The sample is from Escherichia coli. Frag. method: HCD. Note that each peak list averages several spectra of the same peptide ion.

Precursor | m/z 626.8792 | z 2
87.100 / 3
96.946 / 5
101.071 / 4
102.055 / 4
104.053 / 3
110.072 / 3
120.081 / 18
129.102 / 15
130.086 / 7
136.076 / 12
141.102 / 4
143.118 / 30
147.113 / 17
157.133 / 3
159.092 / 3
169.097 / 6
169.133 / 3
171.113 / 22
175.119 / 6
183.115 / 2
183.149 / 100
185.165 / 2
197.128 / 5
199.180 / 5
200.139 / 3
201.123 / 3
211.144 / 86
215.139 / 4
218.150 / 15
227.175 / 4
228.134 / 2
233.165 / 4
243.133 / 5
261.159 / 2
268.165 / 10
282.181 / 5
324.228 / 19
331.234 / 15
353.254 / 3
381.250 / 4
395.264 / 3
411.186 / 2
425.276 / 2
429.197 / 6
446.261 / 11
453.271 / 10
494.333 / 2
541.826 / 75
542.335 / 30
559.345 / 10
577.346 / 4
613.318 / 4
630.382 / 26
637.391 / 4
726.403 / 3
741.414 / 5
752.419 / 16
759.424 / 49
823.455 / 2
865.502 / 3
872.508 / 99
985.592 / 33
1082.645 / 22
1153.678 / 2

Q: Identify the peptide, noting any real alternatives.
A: VAPLLEALDIAK
Posterior probability: 99%

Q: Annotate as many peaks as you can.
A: 147.113 y1, 218.150 y2, 331.234 y3, 446.261 y4, 559.345 y5, 630.382 y6, 759.424 y7, 872.508 y8, 985.592 y9, 1082.645 y10, 541.826 y10^2+, 1153.678 y11, 577.346 y11^2+, 171.113 b2, 268.165 b3, 381.250 b4, 494.333 b5, 129.102 y1-18, 130.086 y1-17, 200.139 y2-18, 201.123 y2-17, 741.414 y7-18, 143.118 a2, 353.254 a4, 141.102 int(AP-28), 169.097 int(AP), 183.149 int(PL-28), 199.180 int(LL-28), 211.144 int(PL), 215.139 int(LE-28), 227.175 int(LL), 243.133 int(LE), 282.181 int(APL), 324.228 int(PLL), 395.264 int(APLL), 429.197 int(EALD), 453.271 int(PLLE), 637.391 int(PLLEAL), 102.055 E immonium, 542.335 y10^2+ M+1

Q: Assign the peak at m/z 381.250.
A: Peak m/z 381.250 -> b4: the first 4 residues (VAPL), charge 1+.

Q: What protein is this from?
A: Phosphoglycolate phosphatase (gph, P32662), residues 141 to 152.

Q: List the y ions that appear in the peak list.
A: y1, y2, y3, y4, y5, y6, y7, y8, y9, y10 and y11.

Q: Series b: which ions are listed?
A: b2, b3, b4 and b5.